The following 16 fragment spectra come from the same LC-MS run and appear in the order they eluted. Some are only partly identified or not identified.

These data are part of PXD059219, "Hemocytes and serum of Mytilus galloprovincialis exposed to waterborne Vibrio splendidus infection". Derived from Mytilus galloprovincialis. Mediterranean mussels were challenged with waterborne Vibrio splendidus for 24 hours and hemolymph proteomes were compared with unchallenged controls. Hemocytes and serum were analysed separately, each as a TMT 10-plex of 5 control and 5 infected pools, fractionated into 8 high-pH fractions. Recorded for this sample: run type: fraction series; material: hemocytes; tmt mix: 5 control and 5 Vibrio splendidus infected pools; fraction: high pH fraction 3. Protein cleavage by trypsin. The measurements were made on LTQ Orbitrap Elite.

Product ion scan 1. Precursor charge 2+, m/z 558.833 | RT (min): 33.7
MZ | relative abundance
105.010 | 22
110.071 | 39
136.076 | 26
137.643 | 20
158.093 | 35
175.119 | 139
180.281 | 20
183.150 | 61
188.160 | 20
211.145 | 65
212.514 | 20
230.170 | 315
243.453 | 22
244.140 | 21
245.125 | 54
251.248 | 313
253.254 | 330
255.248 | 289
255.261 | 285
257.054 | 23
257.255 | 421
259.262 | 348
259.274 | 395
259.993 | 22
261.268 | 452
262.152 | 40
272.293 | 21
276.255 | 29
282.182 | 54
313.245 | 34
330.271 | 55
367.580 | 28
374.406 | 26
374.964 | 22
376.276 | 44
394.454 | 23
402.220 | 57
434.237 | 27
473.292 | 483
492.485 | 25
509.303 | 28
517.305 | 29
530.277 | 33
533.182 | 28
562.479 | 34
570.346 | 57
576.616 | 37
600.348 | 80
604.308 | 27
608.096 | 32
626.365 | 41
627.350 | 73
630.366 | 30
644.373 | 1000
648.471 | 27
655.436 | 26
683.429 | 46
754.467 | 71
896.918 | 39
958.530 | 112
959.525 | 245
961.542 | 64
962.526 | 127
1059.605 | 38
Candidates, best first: {"K[+229.1629]DPLATSR": "likely, 75%", "[+229.1629]-KDPLATSR": "long shot, 5%"}
Source protein: Microtubule-associated protein 1 (MGAL_10B001951, A0A8B6FCP0)
Fragment assignments, taking the likeliest candidate:
158.093  y_1-NH3
175.119  y_1
230.170  tag ion
244.140  y_2-H2O
245.125  y_2-NH3
262.152  y_2
282.182  int(PLA)
330.271  a_1
434.237  y_4
473.292  b_2
570.346  b_3
626.365  y_6-H2O
627.350  y_6-NH3
644.373  y_6
655.436  a_4
683.429  b_4
754.467  b_5

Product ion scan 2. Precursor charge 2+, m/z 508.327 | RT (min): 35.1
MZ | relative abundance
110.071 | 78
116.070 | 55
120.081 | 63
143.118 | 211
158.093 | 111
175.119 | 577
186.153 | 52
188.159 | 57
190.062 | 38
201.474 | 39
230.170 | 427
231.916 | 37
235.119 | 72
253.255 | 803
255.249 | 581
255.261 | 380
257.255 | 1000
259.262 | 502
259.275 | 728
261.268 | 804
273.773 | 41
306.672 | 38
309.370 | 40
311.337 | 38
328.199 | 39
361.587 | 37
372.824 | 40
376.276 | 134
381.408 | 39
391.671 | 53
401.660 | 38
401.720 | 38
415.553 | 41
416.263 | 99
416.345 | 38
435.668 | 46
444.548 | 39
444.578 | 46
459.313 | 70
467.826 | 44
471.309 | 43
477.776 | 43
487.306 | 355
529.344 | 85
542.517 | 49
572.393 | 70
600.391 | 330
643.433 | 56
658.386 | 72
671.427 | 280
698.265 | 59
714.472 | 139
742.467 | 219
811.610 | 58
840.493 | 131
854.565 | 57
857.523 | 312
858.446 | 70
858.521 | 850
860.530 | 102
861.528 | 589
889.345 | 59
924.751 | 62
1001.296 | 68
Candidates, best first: {"K[+229.1629]ELAAVR": "very likely, 90%"}
PTMs: a TMT 6/10/11-plex tag on K1 | Source protein: Large ribosomal subunit protein uL6 (MGAL_10B005528, A0A8B6D5A0)
Fragment assignments:
158.093  y_1-NH3
175.119  y_1
230.170  tag ion
328.199  y_3-NH3
416.263  y_4
459.313  a_2
487.306  b_2
529.344  y_5
572.393  a_3
600.391  b_3
643.433  a_4
658.386  y_6
671.427  b_4
714.472  a_5
742.467  b_5

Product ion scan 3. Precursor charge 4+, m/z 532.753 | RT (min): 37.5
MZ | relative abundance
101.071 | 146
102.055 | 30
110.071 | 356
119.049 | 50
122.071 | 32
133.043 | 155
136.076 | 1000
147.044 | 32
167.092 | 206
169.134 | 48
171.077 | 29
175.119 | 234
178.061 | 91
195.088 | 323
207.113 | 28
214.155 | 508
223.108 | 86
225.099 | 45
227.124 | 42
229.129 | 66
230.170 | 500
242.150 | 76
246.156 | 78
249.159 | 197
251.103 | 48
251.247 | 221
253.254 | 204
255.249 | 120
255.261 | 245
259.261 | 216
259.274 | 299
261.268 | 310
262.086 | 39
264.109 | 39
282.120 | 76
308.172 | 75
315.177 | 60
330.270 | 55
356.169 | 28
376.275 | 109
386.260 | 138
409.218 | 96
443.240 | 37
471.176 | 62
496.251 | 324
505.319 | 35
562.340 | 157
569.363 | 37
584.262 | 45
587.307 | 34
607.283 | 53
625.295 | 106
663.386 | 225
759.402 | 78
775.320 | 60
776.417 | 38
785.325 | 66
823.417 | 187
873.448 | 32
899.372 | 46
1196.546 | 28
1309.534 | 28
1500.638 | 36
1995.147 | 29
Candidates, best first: {"YIGHSGC[+57.0215]PK[+229.1629]NC[+57.0215]ESYAR": "near certain, 99%"}
PTMs: carbamidomethylation on C7, a TMT 6/10/11-plex tag on K9 and carbamidomethylation on C11
Fragment assignments:
102.055  Imm-E
110.071  Imm-H
133.043  Imm-C(cam)
136.076  Imm-Y
175.119  y_1
229.129  y_2-NH3
230.170  tag ion
246.156  y_2
249.159  a_2
264.109  int(GHS-H2O)
282.120  int(GHS)
308.172  int(IGH)
409.218  y_3
496.251  y_4
569.363  int(PK[+229.1629]N)
607.283  y_5-H2O
625.295  y_5
775.320  b_7
785.325  y_6
899.372  y_7

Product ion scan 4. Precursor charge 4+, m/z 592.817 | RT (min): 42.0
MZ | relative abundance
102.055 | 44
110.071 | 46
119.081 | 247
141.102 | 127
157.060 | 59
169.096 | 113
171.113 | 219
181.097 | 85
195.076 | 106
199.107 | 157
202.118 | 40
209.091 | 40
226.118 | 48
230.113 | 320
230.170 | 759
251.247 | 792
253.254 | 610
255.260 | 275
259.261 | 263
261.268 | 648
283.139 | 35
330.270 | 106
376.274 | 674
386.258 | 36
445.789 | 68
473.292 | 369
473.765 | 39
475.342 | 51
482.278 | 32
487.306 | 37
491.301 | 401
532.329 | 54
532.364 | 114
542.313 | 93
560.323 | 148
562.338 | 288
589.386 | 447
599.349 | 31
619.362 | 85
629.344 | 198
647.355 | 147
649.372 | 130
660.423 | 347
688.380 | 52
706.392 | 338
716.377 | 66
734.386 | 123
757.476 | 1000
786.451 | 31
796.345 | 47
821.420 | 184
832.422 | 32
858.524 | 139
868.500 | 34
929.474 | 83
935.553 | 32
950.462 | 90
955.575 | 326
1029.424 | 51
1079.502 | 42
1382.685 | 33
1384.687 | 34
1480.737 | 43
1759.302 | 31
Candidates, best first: {"K[+229.1629]DSSSPTK[+229.1629]EEDGSADK[+229.1629]": "very likely, 95%", "[+229.1629]-KDSSSPTK[+229.1629]EEDGSADK[+229.1629]": "long shot, 5%"}
PTMs: a TMT 6/10/11-plex tag on K1, a TMT 6/10/11-plex tag on K8 and a TMT 6/10/11-plex tag on K16 | Source protein: Uncharacterized protein (MGAL_10B093023, A0A8B6CTR6)
Fragment assignments, taking the likeliest candidate:
102.055  Imm-E
230.170  tag ion
330.270  a_1
376.274  y_1
473.292  b_2
491.301  y_2
532.329  a_3
542.313  b_3-H2O
560.323  b_3
562.338  y_3
619.362  a_4
629.344  b_4-H2O
647.355  b_4
649.372  y_4
688.380  y_5-H2O
706.392  y_5
716.377  b_5-H2O
734.386  b_5
821.420  y_6
929.474  int(PTK[+229.1629]EED)
950.462  y_7
1079.502  y_8

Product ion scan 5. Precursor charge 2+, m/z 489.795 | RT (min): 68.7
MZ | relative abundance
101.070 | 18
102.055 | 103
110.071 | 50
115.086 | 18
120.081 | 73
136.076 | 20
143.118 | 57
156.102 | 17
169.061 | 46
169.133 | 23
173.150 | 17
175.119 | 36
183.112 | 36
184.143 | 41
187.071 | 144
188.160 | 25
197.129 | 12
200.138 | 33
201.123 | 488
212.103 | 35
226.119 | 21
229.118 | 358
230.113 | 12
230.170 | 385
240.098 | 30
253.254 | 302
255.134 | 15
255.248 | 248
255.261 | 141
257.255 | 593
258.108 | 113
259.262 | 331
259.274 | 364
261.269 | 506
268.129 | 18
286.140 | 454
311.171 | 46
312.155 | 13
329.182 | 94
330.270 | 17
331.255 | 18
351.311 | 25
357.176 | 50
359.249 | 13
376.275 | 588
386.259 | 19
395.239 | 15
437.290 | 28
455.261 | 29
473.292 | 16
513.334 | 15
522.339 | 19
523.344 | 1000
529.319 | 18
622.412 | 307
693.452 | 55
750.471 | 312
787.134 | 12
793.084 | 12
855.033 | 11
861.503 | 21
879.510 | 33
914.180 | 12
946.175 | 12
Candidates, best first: {"VEGAVFK[+229.1629]": "near certain, 99%"}
PTMs: a TMT 6/10/11-plex tag on K7 | Source protein: NAD(P)H oxidase (H2O2-forming) (MGAL_10B003361, A0A8B6EV54)
Fragment assignments:
102.055  Imm-E
120.081  Imm-F
169.061  int(EG-H2O)
187.071  int(EG)
201.123  a_2
229.118  b_2
230.170  tag ion
240.098  int(EGA-H2O)
258.108  int(EGA)
268.129  b_3-H2O
286.140  b_3
329.182  a_4
357.176  b_4
359.249  y_1-NH3
376.275  y_1
523.344  y_2
622.412  y_3
693.452  y_4
750.471  y_5
861.503  y_6-H2O
879.510  y_6

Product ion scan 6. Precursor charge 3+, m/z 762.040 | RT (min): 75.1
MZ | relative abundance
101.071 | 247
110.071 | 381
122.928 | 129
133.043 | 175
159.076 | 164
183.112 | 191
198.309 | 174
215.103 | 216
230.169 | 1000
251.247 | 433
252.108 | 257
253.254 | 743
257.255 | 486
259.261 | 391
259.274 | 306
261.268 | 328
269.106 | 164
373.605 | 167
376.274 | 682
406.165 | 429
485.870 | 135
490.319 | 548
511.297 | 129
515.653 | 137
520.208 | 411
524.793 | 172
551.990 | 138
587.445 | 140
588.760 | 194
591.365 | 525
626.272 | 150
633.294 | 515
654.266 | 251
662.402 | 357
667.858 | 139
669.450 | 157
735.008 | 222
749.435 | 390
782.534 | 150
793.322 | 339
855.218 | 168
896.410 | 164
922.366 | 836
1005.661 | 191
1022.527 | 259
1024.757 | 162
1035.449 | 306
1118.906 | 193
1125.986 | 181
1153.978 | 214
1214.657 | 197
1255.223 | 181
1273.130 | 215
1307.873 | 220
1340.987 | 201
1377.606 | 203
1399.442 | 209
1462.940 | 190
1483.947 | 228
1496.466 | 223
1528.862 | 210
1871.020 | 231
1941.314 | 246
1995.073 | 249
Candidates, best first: {"MHHNLC[+57.0215]ELQVDASSATNK[+229.1629]": "near certain, 99%"}
PTMs: carbamidomethylation on C6 and a TMT 6/10/11-plex tag on K18 | Source protein: NTR domain-containing protein (MGAL_10B092205A, A0A8B6BPL4)
Fragment assignments:
101.071  Imm-Q
110.071  Imm-H
133.043  Imm-C(cam)
230.169  tag ion
269.106  b_2
376.274  y_1
406.165  b_3
490.319  y_2
520.208  b_4
591.365  y_3
633.294  b_5
662.402  y_4
749.435  y_5
793.322  b_6
922.366  b_7
1022.527  y_8
1035.449  b_8
1377.606  b_11

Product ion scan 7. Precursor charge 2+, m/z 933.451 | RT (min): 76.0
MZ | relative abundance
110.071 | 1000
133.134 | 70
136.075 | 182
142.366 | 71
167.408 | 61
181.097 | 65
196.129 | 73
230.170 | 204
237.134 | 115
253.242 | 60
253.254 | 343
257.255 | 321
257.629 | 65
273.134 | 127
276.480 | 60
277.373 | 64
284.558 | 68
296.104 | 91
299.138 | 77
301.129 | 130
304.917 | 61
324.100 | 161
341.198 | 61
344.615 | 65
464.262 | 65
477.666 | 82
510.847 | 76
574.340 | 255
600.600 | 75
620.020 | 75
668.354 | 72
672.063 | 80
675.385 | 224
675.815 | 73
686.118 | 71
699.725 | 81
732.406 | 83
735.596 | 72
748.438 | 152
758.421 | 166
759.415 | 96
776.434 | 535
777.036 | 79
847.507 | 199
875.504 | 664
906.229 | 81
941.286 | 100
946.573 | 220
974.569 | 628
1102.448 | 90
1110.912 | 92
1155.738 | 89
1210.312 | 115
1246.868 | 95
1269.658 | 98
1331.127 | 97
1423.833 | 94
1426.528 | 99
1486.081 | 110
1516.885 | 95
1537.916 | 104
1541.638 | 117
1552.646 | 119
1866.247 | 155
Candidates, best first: no reliable match

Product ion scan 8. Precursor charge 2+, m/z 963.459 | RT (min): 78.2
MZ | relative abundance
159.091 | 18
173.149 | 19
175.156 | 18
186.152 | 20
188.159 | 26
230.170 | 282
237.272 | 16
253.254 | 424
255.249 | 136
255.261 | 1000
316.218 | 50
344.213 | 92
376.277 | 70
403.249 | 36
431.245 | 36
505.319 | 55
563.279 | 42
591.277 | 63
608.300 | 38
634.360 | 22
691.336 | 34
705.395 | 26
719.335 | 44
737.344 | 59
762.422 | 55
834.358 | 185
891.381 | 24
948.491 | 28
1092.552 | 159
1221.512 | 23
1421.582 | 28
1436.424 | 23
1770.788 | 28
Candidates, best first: {"[+229.1629]-NSC[+57.0215]QN[+0.9840]GSWGAEEK[+229.1629]": "near certain, 99%"}
PTMs: a TMT 6/10/11-plex tag on the N-terminus, carbamidomethylation on C3, deamidation on N5 and a TMT 6/10/11-plex tag on K13
Fragment assignments:
159.091  Imm-W
230.170  tag ion
316.218  a_1
344.213  b_1
376.277  y_1
403.249  a_2
431.245  b_2
505.319  y_2
563.279  a_3
591.277  b_3
634.360  y_3
691.336  a_4
705.395  y_4
719.335  b_4
762.422  y_5
834.358  b_5
891.381  b_6
948.491  y_6
1092.552  y_8
1221.512  b_9
1421.582  b_11

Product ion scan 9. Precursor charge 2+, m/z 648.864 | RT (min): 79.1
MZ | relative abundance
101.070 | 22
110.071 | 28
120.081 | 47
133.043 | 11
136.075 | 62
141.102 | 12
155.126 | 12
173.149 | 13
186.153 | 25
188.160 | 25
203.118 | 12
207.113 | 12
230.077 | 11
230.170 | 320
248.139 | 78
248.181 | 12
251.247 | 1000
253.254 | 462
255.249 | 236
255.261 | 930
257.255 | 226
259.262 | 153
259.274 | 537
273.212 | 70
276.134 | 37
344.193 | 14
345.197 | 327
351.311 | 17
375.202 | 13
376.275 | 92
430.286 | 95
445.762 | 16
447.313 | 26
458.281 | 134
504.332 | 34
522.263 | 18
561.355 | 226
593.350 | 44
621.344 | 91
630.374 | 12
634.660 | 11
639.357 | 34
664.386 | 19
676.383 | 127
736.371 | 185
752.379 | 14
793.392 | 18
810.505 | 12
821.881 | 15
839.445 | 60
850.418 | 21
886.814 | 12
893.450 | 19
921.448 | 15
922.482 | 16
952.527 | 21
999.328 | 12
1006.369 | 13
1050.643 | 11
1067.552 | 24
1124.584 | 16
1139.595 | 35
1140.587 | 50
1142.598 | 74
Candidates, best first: {"[+229.1629]-DLYN[+0.9840]GGAK[+229.1629]": "near certain, 99%"}
PTMs: a TMT 6/10/11-plex tag on the N-terminus, deamidation on N4 and a TMT 6/10/11-plex tag on K8 | Source protein: PFL domain-containing protein (MGAL_10B084225, A0A8B6H7L8)
Fragment assignments:
136.075  Imm-Y
230.077  int(N[+0.9840]GG)
230.170  tag ion
345.197  b_1
376.275  y_1
430.286  a_2
447.313  y_2
458.281  b_2
504.332  y_3
561.355  y_4
593.350  a_3
621.344  b_3
676.383  y_5
736.371  b_4
793.392  b_5
839.445  y_6
850.418  b_6
893.450  a_7
921.448  b_7
952.527  y_7

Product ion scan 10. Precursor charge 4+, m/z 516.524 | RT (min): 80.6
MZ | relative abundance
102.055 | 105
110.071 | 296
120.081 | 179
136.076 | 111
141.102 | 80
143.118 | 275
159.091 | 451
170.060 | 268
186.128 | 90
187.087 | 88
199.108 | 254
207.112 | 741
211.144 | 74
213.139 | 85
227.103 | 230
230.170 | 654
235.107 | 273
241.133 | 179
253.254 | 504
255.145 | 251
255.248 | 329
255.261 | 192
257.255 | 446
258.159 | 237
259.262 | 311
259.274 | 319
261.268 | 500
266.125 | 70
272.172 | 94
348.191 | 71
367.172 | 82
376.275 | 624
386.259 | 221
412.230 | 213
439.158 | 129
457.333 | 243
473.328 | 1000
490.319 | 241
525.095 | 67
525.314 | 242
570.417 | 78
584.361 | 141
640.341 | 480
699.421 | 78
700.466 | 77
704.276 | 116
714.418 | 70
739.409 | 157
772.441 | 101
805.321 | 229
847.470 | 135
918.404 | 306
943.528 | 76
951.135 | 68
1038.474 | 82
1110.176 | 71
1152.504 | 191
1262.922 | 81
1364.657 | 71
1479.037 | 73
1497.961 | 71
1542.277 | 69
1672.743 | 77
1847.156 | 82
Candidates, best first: {"SFITHQHGEDLVPEPK[+229.1629]": "very likely, 85%"}
PTMs: a TMT 6/10/11-plex tag on K16 | Source protein: Cytochrome c oxidase subunit 5A, mitochondrial (MGAL_10B070597, A0A8B6C1B9)
Fragment assignments:
102.055  Imm-E
110.071  Imm-H
120.081  Imm-F
207.112  a_2
230.170  tag ion
235.107  b_2
348.191  b_3
367.172  int(THQ)
376.275  y_1
439.158  int(HGED)
473.328  y_2
584.361  y_3-H2O
699.421  y_4
1152.504  b_10
1364.657  b_12

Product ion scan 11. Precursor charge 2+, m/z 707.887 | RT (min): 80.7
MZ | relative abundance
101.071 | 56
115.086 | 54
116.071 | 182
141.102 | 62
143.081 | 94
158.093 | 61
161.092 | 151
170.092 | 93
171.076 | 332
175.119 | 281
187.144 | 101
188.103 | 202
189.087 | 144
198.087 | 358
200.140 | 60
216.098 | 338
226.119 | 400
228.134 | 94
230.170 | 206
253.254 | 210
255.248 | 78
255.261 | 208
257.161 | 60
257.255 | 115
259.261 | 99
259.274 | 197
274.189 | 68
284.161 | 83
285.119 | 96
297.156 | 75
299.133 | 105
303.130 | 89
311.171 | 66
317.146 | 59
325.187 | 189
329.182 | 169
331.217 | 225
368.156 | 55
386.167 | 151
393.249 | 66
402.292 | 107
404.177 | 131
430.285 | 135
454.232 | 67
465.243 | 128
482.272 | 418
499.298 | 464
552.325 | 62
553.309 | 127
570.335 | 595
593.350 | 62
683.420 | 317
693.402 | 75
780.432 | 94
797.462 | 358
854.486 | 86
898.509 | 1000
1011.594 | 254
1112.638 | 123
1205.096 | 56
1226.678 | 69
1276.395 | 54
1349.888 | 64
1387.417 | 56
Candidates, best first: {"STNTLTNIAPQVR": "near certain, 99%"}
PTMs: none | Source protein: Uncharacterized protein (MGAL_10B079475, A0A8B6GZT6)
Fragment assignments:
101.071  Imm-Q
158.093  y_1-NH3
161.092  a_2
171.076  b_2-H2O
175.119  y_1
188.103  int(TN-CO)
189.087  b_2
198.087  int(TN-H2O)
200.140  int(NI-CO)
216.098  int(TN)
226.119  int(PQ)
228.134  int(NI)
257.161  y_2-NH3
274.189  y_2
285.119  b_3-H2O
297.156  int(APQ)
299.133  int(TNT-H2O)
303.130  b_3
311.171  int(NTL-H2O)
317.146  int(TNT)
325.187  int(PQV)
329.182  int(NTL)
386.167  b_4-H2O
404.177  b_4
482.272  y_4-NH3
499.298  y_4
553.309  y_5-NH3
570.335  y_5
683.420  y_6
780.432  y_7-NH3
797.462  y_7
898.509  y_8
1011.594  y_9
1112.638  y_10
1226.678  y_11

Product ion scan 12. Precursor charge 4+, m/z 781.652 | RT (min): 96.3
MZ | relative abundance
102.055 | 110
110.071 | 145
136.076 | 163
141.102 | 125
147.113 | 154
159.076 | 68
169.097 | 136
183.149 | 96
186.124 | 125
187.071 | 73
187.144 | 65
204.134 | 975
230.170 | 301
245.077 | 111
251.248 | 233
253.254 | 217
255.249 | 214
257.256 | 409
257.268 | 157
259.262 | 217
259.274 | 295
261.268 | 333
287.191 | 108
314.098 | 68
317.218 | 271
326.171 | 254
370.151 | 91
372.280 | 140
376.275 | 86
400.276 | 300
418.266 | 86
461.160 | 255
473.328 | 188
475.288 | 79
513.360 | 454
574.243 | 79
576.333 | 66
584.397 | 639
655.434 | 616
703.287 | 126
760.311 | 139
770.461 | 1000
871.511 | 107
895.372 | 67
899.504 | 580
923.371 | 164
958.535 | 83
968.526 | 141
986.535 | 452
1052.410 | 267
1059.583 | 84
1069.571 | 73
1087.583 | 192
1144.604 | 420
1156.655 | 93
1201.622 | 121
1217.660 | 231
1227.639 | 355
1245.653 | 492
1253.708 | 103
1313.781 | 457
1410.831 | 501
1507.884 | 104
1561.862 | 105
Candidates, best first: {"YC[+57.0215]HLEGYEPLDAPAPPPQEEK[+229.1629]PK[+229.1629]": "near certain, 99%"}
PTMs: carbamidomethylation on C2, a TMT 6/10/11-plex tag on K21 and a TMT 6/10/11-plex tag on K23 | Source protein: Uncharacterized protein (MGAL_10B015569, A0A8B6ES39)
Fragment assignments:
102.055  Imm-E
110.071  Imm-H
136.076  Imm-Y
230.170  tag ion
376.275  y_1
461.160  b_3
473.328  y_2
574.243  b_4
703.287  b_5
760.311  b_6
895.372  a_7
923.371  b_7
1052.410  b_8
1313.781  y_7
1410.831  y_8
1507.884  y_9

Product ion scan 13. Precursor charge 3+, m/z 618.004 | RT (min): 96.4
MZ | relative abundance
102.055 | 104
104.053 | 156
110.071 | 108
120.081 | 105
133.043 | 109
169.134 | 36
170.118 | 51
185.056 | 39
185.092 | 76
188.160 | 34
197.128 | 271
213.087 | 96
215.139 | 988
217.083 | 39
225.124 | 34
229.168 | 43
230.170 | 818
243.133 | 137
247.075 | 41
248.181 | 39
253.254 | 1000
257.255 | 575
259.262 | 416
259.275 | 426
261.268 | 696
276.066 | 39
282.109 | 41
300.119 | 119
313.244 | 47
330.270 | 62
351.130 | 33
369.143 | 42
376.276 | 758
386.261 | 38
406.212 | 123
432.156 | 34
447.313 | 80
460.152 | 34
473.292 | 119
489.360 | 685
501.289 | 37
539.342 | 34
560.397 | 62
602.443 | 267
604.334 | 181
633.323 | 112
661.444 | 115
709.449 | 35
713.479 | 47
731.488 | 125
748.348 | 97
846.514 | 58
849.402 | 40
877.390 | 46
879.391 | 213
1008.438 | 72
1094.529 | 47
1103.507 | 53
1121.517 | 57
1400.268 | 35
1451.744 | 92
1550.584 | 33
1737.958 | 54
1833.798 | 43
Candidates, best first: {"EIMDK[+229.1629]C[+57.0215]DEIIK[+229.1629]": "near certain, 99%"}
PTMs: a TMT 6/10/11-plex tag on K5, carbamidomethylation on C6 and a TMT 6/10/11-plex tag on K11
Fragment assignments:
102.055  a_1
104.053  Imm-M
133.043  Imm-C(cam)
215.139  a_2
225.124  b_2-H2O
230.170  tag ion
243.133  b_2
376.276  y_1
489.360  y_2
602.443  y_3
604.334  int(MDK[+229.1629])
633.323  int(DK[+229.1629]C[+57.0215])
713.479  y_4-H2O
731.488  y_4
748.348  int(DK[+229.1629]C[+57.0215]D)
846.514  y_5
1103.507  b_7-H2O
1121.517  b_7

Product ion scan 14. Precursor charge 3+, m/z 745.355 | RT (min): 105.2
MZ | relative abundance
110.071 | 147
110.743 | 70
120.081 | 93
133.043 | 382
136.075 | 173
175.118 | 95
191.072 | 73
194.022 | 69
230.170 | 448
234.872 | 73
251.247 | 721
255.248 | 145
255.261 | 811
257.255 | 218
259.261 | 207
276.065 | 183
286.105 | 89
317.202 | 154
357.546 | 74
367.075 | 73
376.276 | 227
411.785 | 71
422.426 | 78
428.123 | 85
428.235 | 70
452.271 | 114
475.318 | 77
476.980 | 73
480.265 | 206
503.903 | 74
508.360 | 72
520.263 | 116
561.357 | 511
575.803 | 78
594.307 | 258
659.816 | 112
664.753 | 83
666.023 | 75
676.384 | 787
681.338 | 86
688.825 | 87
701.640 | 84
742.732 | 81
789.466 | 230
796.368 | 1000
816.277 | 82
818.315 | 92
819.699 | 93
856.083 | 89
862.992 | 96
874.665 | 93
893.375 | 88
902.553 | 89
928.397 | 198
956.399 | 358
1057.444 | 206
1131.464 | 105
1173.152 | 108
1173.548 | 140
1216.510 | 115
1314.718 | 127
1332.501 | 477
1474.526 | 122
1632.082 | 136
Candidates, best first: {"[+229.1629]-SYNSDC[+57.0215]TC[+57.0215]DLLN[+0.9840]GQK[+229.1629]": "near certain, 99%"}
PTMs: a TMT 6/10/11-plex tag on the N-terminus, carbamidomethylation on C6, carbamidomethylation on C8, deamidation on N12 and a TMT 6/10/11-plex tag on K15 | Source protein: Apple domain-containing protein (MGAL_10B049696, A0A8B6CCQ6)
Fragment assignments:
133.043  Imm-C(cam)
136.075  Imm-Y
230.170  tag ion
276.065  int(DC[+57.0215])
317.202  b_1
376.276  y_1
452.271  a_2
480.265  b_2
561.357  y_3
594.307  b_3
676.384  y_4
681.338  b_4
789.466  y_5
796.368  b_5
902.553  y_6
928.397  a_6
956.399  b_6
1057.444  b_7
1332.501  b_9

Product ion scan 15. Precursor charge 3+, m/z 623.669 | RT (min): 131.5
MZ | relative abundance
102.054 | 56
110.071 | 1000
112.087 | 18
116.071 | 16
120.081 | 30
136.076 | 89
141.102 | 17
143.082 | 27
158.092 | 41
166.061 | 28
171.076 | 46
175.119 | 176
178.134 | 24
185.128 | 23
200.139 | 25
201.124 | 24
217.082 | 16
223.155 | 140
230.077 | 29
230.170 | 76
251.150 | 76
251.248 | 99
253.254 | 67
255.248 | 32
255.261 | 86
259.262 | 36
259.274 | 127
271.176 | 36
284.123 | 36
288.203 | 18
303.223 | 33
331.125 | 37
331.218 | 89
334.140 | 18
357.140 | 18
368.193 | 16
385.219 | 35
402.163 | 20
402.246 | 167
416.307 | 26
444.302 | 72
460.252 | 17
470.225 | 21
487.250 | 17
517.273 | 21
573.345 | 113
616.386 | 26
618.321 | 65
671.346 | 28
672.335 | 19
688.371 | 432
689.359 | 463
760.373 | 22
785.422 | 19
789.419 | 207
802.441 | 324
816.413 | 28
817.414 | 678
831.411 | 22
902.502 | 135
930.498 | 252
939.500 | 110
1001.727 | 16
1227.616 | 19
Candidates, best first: {"[+229.1629]-TLEDELHIATN[+0.9840]NLR": "near certain, 99%"}
PTMs: a TMT 6/10/11-plex tag on the N-terminus and deamidation on N11
Fragment assignments:
102.054  Imm-E
110.071  Imm-H
112.087  Imm-R-NH3
158.092  y_1-NH3
175.119  y_1
185.128  int(IA)
217.082  int(TN[+0.9840])
223.155  int(LH-CO)
230.077  int(N[+0.9840]N)
230.170  tag ion
251.150  int(LH)
271.176  y_2-NH3
288.203  y_2
303.223  a_1
331.125  int(TN[+0.9840]N)
331.218  b_1
385.219  y_3-NH3
402.163  int(ATN[+0.9840]N)
402.246  y_3
416.307  a_2
444.302  b_2
517.273  y_4
573.345  b_3
618.321  y_5
671.346  y_6-H2O
672.335  y_6-NH3
688.371  b_4
689.359  y_6
785.422  y_7-NH3
789.419  a_5
802.441  y_7
817.414  b_5
902.502  a_6
930.498  b_6
939.500  y_8

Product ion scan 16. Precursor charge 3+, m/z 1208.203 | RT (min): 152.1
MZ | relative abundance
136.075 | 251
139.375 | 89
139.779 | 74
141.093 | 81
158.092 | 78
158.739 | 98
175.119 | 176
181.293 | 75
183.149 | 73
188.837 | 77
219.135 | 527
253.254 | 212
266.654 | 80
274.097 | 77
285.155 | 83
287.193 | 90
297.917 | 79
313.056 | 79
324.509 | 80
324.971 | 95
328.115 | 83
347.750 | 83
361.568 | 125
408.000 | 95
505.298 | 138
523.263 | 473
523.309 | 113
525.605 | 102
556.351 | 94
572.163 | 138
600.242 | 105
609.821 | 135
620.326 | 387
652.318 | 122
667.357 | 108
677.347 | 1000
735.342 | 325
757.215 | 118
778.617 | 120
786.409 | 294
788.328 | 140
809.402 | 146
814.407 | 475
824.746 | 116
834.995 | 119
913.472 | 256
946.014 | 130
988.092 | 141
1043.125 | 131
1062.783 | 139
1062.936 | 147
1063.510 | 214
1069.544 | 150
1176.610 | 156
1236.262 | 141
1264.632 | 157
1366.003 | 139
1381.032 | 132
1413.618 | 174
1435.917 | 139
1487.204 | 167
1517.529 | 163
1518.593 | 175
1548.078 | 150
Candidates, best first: {"[+229.1629]-GFAN[+0.9840]GHVYWDDEDDSGSYNSLGGTLPDGAYGR": "very likely, 90%"}
PTMs: a TMT 6/10/11-plex tag on the N-terminus and deamidation on N4 | Source protein: Apextrin C-terminal domain-containing protein (MGAL_10B090758, A0A8B6ER85)
Fragment assignments:
136.075  Imm-Y
158.092  y_1-NH3
175.119  y_1
287.193  b_1
505.298  b_3
523.263  y_5
620.326  b_4
677.347  b_5
735.342  y_7
786.409  a_6
814.407  b_6
913.472  b_7
1063.510  y_11
1176.610  y_12